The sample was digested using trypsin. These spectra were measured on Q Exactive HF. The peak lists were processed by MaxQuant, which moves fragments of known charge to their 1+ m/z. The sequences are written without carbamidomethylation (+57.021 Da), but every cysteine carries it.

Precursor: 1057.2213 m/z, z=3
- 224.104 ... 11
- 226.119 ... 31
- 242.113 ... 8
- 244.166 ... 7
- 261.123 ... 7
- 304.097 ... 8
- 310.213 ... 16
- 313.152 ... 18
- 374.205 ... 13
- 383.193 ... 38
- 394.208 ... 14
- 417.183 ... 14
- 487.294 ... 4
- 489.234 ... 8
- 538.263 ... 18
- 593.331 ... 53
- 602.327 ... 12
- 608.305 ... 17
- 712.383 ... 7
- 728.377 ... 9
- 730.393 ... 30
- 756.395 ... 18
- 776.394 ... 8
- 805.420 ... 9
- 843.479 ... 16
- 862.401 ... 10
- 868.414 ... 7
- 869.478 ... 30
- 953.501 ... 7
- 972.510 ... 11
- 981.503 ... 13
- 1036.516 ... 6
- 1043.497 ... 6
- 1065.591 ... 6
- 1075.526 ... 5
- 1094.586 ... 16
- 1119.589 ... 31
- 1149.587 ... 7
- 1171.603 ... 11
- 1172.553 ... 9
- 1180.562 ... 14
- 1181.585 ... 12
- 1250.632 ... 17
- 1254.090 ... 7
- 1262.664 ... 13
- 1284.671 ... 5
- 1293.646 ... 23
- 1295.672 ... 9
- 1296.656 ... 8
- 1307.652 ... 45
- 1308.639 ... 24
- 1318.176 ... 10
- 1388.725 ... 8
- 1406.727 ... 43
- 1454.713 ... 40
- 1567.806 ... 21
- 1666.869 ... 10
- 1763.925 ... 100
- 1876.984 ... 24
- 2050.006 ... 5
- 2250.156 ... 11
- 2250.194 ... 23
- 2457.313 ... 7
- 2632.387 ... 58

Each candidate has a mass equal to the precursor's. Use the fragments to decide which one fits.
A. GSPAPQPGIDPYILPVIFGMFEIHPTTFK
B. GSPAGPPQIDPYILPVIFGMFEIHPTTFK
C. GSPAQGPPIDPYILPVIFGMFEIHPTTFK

Pick A, GSPAPQPGIDPYILPVIFGMFEIHPTTFK.

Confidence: 99%
What each peak is: 593.331 [y5], 730.393 [y6], 843.479 [y7], 972.510 [y8], 1119.589 [y9], 1250.632 [y10], 1307.652 [y11], 1454.713 [y12], 1567.806 [y13], 1666.869 [y14], 1763.925 [y15], 1876.984 [y16], 2250.194 [y19], 2632.387 [y23], 242.113 [b3], 313.152 [b4], 538.263 [b6], 805.420 [b9], 1180.562 [b12], 1293.646 [b13], 1406.727 [b14], 712.383 [y6-H2O], 224.104 [b3-H2O], 1388.725 [b14-H2O], 226.119 [internal-PQ], 261.123 [internal-PY], 310.213 [internal-LPV], 374.205 [internal-PYI], 383.193 [internal-PGID], 394.208 [internal-PAPQ], 487.294 [internal-PYIL], 489.234 [internal-IDPY], 608.305 [internal-PQPGID]